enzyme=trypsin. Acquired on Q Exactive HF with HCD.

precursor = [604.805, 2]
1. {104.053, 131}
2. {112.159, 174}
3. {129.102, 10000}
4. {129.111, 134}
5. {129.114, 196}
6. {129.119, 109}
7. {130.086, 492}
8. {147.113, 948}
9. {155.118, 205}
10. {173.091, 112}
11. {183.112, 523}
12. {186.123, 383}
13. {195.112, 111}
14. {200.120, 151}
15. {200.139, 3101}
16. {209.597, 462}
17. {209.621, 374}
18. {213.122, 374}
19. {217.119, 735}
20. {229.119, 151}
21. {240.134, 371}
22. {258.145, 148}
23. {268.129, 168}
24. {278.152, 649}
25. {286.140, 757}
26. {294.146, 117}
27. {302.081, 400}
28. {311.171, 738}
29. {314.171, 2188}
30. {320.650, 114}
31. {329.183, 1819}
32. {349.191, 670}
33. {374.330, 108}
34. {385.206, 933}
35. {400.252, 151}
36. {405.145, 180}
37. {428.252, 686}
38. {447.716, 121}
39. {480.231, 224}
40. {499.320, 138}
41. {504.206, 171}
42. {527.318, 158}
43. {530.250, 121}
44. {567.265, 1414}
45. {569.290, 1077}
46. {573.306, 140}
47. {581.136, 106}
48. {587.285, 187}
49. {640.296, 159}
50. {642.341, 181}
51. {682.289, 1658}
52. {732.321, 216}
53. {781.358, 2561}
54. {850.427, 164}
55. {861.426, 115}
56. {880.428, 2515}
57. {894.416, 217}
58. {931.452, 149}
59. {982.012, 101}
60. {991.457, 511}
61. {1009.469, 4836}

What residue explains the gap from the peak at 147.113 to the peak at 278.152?
Gap of 131.039 observed, consistent with residue mass 131.040 for methionine (M).

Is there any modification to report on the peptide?
None.

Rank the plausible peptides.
{"AKEVVDSMAMK": 0.99}

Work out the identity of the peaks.
y1 = 147.113; y2 = 278.152; y3 = 349.191; y4 = 480.231; y5 = 567.265; y6 = 682.289; y7 = 781.358; y8 = 880.428; y9 = 1009.469; y10²⁺ = 569.290; b2 = 200.139; b3 = 329.183; b4 = 428.252; b5 = 527.318; b6 = 642.341; b9 = 931.452; y1-H2O = 129.102; y1-NH3 = 130.086; y9-H2O = 991.457; b2-NH3 = 183.112; b3-H2O = 311.171; a5 = 499.320; EV internal = 229.119; KE-H2O internal = 240.134; KE internal = 258.145; VVD internal = 314.171; DSMA internal = 405.145; Imm-M = 104.053